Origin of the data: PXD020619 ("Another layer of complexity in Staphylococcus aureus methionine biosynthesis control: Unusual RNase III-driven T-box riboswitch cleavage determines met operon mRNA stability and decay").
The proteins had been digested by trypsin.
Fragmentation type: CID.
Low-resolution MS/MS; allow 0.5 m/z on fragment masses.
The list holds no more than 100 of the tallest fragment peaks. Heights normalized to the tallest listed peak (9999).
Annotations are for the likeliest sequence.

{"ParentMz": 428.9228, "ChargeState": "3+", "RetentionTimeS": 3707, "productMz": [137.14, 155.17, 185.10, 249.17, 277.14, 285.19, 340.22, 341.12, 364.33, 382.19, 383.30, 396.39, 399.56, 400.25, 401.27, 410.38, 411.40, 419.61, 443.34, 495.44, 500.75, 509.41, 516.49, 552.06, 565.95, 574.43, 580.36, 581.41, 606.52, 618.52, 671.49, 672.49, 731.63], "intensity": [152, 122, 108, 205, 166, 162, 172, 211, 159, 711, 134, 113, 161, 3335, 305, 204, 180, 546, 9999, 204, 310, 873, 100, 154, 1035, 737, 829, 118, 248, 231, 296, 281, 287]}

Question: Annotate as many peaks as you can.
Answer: 382.19 -> b(3)-H2O+, 383.30 -> b(3)-H2O+ iso1, 400.25 -> b(3)+, 401.27 -> b(3)+ iso1, 443.34 -> y(8)++, 495.44 -> b(4)-H2O+, 509.41 -> y(5)+ or b(9)++, 565.95 -> b(10)++, 574.43 -> y(10)++, 606.52 -> y(6)+

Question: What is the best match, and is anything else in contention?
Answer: HFDLR[Label:13C(6)15N(4)]PAGIIK[Label:13C(6)15N(2)] (0.99)

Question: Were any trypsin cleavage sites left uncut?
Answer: No, none.

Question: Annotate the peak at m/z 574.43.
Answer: The m/z 574.43 peak is y(10)++, meaning the last 10 residues (FDLRPAGIIK), charge 2+.

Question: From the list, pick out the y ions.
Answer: y6, y8 and y10.

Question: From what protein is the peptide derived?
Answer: S-adenosylmethionine synthase (metK, A6QHX0), residues 346 to 356.